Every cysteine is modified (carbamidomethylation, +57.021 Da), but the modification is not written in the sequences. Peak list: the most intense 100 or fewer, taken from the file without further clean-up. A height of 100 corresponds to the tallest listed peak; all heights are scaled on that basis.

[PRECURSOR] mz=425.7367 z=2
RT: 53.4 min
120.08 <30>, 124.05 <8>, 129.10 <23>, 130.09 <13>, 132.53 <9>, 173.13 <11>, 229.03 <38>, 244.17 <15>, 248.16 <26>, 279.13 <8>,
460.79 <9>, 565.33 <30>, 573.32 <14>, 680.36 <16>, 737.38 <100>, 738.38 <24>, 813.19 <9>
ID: IGDFGLTK, 99%
Modified residues: none | Calculated mass: 849.4596 Da | Intensity explained: 69% | Neutral mass: 849.459 Da | Order taken from the database: F4-L6, T7-K8
Marked peaks: 120.08 (Imm-F), 129.10 (y1-H2O), 130.09 (y1-NH3), 248.16 (y2), 565.33 (y5), 680.36 (y6), 737.38 (y7), 738.38 (y7 isotope)

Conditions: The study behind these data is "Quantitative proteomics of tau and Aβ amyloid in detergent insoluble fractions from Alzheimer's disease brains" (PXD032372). Sample: Homo sapiens. Experimental condition: material: frontal cortex; clinical group: Alzheimer's disease. Proteolysis: trypsin. Spectra were recorded on Orbitrap Eclipse using HCD fragmentation.